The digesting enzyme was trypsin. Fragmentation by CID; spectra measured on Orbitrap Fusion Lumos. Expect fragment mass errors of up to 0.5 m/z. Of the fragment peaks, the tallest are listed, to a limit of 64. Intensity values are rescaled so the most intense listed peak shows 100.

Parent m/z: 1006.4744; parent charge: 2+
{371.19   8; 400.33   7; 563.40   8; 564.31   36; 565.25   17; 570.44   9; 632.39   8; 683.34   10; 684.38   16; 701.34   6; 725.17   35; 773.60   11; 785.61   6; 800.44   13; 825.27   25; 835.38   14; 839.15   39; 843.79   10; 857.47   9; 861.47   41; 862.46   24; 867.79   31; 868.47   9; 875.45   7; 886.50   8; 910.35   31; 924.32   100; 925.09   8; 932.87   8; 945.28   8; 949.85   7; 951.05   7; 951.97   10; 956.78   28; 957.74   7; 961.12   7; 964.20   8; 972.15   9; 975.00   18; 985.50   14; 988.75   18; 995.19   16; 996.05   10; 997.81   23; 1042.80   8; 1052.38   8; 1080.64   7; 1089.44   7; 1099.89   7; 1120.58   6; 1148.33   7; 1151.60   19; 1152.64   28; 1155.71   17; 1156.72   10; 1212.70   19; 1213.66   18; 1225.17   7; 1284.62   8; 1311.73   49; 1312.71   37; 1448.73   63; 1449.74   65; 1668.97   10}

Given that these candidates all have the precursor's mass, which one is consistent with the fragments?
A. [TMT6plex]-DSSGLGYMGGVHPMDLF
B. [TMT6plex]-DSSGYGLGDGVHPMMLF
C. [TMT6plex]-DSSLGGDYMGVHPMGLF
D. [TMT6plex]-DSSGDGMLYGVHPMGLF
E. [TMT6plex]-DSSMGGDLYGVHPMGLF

C: [TMT6plex]-DSSLGGDYMGVHPMGLF.

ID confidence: 0.99
Peak assignments:
- y5, 564.31
- y6, 701.34
- y7, 800.44
- y8, 857.47
- y9, 988.75
- y10, 1151.60
- b4, 632.39
- b7, 861.47
- b9, 1155.71
- b10, 1212.70
- b11, 1311.73
- b12, 1448.73
- b12++, 725.17
- b13++, 773.60
- b14++, 839.15
- b15++, 867.79
- b16++, 924.32
- y6-H2O, 683.34
- p-H2O++, 997.81
- y5 isotope, 565.25
- b7 isotope, 862.46
- b9 isotope, 1156.72
- b10 isotope, 1213.66
- b11 isotope, 1312.71
- b12 isotope, 1449.74